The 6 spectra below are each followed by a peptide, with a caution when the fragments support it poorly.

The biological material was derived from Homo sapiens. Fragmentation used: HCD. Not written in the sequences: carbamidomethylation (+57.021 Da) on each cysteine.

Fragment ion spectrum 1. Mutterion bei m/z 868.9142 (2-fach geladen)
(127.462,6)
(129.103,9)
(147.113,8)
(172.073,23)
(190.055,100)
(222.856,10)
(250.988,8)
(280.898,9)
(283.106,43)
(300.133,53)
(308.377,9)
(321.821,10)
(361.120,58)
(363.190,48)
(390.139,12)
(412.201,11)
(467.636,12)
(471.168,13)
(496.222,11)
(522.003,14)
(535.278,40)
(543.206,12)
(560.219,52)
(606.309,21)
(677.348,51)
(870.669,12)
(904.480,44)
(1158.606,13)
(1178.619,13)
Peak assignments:
- 129.103: y1-H2O
- 147.113: y1
- 172.073: NG internal
- 190.055: b1
- 300.133: NGQ internal
- 361.120: b3
- 363.190: y3
- 471.168: b4-H2O
- 496.222: b5-CH4SO
- 535.278: y5
- 560.219: b5
- 606.309: y6
- 677.348: y7
- 904.480: y9
Suggested sequence: [+42.0106]-M[+15.9949]NGQASSVNIAATASEK
Confidence: 99%
Matched intensity: 73%
Order not fixed by the main ion series: N2-G3, Q4-A5, S6-V8, N9-I10, T13-A14, S15-E16

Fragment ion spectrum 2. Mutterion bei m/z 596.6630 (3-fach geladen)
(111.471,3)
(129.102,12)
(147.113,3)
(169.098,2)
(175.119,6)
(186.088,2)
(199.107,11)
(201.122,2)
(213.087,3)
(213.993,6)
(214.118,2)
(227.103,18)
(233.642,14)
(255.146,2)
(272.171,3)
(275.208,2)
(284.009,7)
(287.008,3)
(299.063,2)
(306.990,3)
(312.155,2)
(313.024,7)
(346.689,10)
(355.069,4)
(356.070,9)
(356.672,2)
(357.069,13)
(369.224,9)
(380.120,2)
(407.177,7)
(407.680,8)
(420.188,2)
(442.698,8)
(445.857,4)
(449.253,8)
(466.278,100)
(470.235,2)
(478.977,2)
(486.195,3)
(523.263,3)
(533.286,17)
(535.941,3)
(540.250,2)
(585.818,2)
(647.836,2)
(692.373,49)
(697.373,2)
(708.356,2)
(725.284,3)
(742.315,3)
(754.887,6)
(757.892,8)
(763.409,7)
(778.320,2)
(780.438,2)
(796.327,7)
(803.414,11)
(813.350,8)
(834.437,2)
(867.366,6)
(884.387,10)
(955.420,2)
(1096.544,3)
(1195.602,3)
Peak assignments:
- 169.098: AP internal
- 175.119: y1
- 199.107: PE-CO internal
- 201.122: LS internal
- 227.103: PE internal
- 233.642: y4++
- 255.146: y2-NH3
- 272.171: y2
- 346.689: y6++
- 369.224: y3
- 449.253: y4-NH3
- 466.278: y4
- 692.373: y6
- 763.409: y7
Suggested sequence: [+42.0106]-ALSPVLMLSAAPEPPPR
Confidence: 90%
Matched intensity: 51%
Order not fixed by the main ion series: A1-A10, P12-E13

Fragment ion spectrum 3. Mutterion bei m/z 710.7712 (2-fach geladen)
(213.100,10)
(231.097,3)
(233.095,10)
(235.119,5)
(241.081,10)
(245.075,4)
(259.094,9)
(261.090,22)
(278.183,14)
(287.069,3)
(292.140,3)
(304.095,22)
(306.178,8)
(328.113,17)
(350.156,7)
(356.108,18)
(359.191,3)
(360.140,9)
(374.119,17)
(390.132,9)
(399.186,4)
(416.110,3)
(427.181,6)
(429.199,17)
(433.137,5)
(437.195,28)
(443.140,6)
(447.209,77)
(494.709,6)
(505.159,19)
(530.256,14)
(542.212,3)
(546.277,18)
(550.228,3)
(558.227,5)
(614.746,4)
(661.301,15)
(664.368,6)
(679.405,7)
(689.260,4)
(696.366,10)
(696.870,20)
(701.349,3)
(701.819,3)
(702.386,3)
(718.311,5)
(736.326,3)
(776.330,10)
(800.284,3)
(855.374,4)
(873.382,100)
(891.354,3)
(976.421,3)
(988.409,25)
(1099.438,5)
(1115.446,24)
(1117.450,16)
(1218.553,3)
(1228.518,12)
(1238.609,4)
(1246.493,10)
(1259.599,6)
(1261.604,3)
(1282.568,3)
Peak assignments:
- 213.100: y2
- 235.119: PH internal
- 245.075: ED internal
- 292.140: PHG internal
- 304.095: b2
- 328.113: DPD internal
- 350.156: y3
- 356.108: EED-H2O internal
- 374.119: EED internal
- 427.181: PDDV internal
- 429.199: y4-H2O
- 433.137: b3
- 437.195: y8++
- 443.140: DPDD internal
- 447.209: y4
- 494.709: y9++
- 546.277: y5
- 550.228: y10-H2O++
- 614.746: y11-H2O++
- 661.301: y6
- 776.330: y7
- 855.374: y8-H2O
- 873.382: y8
- 988.409: y9
- 1099.438: y10-H2O
- 1117.450: y10
- 1246.493: y11
Suggested sequence: [+43.0058]-MEEDPDDVPHGH
Confidence: 99%
Matched intensity: 62%
Order not fixed by the main ion series: G11-H12

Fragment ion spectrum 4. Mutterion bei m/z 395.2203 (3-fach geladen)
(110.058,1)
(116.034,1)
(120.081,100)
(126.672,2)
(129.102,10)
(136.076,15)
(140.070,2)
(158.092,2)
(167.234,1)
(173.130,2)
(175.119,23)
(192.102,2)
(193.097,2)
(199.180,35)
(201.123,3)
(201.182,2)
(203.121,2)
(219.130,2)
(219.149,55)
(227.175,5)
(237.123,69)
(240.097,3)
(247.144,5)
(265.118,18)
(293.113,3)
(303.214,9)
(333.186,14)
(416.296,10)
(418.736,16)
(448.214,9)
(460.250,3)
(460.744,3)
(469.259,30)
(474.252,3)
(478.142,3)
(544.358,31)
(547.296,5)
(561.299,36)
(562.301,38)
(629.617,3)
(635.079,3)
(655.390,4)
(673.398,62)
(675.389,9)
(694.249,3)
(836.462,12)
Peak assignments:
- 120.081: Imm-F
- 136.076: Imm-Y
- 158.092: y1-NH3
- 173.130: VT-CO internal
- 175.119: y1
- 201.123: VT internal
- 219.149: a2
- 237.123: TY-CO internal
- 247.144: b2
- 265.118: TY internal
- 293.113: YE internal
- 303.214: y2
- 416.296: y3
- 418.736: y6++
- 460.250: y7-H2O++
- 460.744: y7-NH3++
- 469.259: y7++
- 544.358: y4
- 655.390: y5-H2O
- 673.398: y5
- 836.462: y6
Suggested sequence: FVTYEQLKR
Confidence: 99%
Matched intensity: 71%
Order not fixed by the main ion series: F1-V2

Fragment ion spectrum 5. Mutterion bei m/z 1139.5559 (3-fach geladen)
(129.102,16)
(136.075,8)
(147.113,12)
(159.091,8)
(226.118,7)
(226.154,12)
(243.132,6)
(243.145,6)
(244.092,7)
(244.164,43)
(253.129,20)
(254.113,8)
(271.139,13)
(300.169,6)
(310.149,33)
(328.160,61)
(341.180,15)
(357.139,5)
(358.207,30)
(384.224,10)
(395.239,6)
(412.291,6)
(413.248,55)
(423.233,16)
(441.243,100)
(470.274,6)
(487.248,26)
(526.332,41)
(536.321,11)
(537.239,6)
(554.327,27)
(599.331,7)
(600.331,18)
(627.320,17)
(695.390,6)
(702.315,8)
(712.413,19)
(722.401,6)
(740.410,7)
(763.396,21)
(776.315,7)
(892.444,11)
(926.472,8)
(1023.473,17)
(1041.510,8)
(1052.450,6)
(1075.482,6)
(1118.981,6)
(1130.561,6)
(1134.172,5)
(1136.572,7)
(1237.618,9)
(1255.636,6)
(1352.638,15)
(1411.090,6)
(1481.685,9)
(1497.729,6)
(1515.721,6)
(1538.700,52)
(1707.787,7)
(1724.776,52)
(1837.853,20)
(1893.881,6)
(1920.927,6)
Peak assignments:
- 129.102: y1-H2O
- 136.075: Imm-Y
- 147.113: y1
- 159.091: Imm-W
- 226.154: y2-H2O
- 244.164: y2
- 341.180: y3-NH3
- 358.207: y3
- 412.291: KGII internal
- 413.248: NKGI internal
- 470.274: GIIW internal
- 487.248: y4
- 537.239: LMEY internal
- 600.331: y5
- 763.396: y6
- 892.444: y7
- 1023.473: y8
- 1136.572: y9
- 1237.618: y10
- 1352.638: y11
- 1481.685: y12
- 1538.700: y13
- 1724.776: y14
- 1837.853: y15
Suggested sequence: [+43.0058]-APGYSYTAANKNKGIIWGEDTLMEYLENPK
Confidence: 60%
Other candidates: APGYSYTAANK[+43.0058]NKGIIWGEDTLMEYLENPK (prob. 20%); APGYSYTAANKNK[+43.0058]GIIWGEDTLMEYLENPK (prob. 15%)

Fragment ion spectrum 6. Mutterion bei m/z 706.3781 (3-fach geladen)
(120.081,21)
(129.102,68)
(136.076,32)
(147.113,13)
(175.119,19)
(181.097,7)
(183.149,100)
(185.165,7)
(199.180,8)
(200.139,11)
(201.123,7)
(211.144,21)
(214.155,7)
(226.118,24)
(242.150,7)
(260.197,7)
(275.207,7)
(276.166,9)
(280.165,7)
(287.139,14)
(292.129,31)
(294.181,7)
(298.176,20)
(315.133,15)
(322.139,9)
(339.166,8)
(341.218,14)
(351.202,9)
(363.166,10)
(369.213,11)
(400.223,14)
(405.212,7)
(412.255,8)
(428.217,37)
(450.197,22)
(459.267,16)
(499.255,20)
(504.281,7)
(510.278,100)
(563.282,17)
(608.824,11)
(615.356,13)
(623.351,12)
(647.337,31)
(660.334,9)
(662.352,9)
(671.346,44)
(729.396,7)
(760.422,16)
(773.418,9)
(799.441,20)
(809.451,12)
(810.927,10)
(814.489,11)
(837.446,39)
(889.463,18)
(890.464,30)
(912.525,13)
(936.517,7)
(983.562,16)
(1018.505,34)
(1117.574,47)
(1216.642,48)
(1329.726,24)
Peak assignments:
- 136.076: Imm-Y
- 226.118: b3
- 276.166: y2
- 280.165: PIS-H2O internal
- 298.176: PIS internal
- 322.139: SAY internal
- 341.218: QIV internal
- 363.166: AYQ internal
- 369.213: APIS internal
- 405.212: YQI internal
- 450.197: SAYQ internal
- 504.281: YQIV internal
- 510.278: y4
- 608.824: y10++
- 647.337: y5
- 660.334: b7
- 729.396: y12++
- 760.422: y6
- 810.927: y13++
- 837.446: y14-H2O++
- 889.463: y7
- 1018.505: y8
- 1117.574: y9
- 1216.642: y10
- 1329.726: y11
Suggested sequence: GAPISAYQIVVEELHPHRT
Confidence: 99%
Matched intensity: 45%
Order not fixed by the main ion series: G1-P3, I4-A6, P16-H17, R18-T19